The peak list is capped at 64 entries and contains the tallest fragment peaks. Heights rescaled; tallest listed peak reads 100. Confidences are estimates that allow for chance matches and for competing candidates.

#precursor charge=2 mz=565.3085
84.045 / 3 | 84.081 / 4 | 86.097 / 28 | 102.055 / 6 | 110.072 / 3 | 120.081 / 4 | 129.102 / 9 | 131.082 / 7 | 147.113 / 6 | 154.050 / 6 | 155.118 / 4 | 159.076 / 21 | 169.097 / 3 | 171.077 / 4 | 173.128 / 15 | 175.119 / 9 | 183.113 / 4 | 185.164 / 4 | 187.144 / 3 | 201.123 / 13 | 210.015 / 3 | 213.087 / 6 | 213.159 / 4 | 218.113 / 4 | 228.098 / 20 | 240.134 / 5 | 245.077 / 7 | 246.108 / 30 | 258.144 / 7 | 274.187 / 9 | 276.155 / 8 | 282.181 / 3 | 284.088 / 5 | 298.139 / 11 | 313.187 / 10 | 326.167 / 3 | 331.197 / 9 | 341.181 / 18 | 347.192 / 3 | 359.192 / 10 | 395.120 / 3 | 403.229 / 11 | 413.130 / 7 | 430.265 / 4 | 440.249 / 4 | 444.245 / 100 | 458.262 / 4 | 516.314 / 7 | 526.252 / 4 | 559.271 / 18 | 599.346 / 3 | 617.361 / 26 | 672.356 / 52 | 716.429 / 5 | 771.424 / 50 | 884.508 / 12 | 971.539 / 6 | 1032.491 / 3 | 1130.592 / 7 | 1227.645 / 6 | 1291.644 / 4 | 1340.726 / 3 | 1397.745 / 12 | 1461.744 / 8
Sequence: TGSLVLDPAEK
Assignment confidence: 0.99
Modifications: none | Calculated monoisotopic mass: 1128.6027 Da | Matched intensity: 72% | Cleavages seen: 9 of 10 | Specificity: one end was not made by the enzyme | Order not shown by the fragments: T1-G2
Matched peaks:
* 147.113 = y1
* 276.155 = y2
* 347.192 = y3
* 444.245 = y4
* 559.271 = y5
* 672.356 = y6
* 771.424 = y7
* 884.508 = y8
* 971.539 = y9
* 159.076 = b2
* 246.108 = b3
* 359.192 = b4
* 458.262 = b5
* 129.102 = y1-H2O
* 258.144 = y2-H2O
* 228.098 = b3-H2O
* 341.181 = b4-H2O
* 440.249 = b5-H2O
* 131.082 = a2
* 218.113 = a3
* 331.197 = a4
* 430.265 = a5
* 169.097 = internal PA
* 173.128 = internal SL-CO
* 183.113 = internal SL-H2O
* 185.164 = internal LV-CO
* 201.123 = internal SL
* 213.087 = internal DP
* 213.159 = internal LV
* 298.139 = internal PAE
* 84.045 = immonium E-H2O
* 84.081 = immonium K-NH3
* 86.097 = immonium L/I
* 102.055 = immonium E

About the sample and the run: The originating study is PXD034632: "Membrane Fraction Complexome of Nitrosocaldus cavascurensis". Organism of origin: Candidatus Nitrosocaldus cavascurensis. Recorded for this sample: material: cell membrane fraction; medium: freshwater medium with 1 mM ammonium chloride and 1 mM pyruvate; setting: bioreactor batch culture at 68 °C, pH 7.0; extract: n-dodecyl-beta-D-maltoside solubilized membrane proteins, blue-native PAGE gel bands. enzyme=trypsin. Spectra from Q Exactive HF. Fragment m/z values are singly charged equivalents where a charge could be assigned, and as recorded otherwise.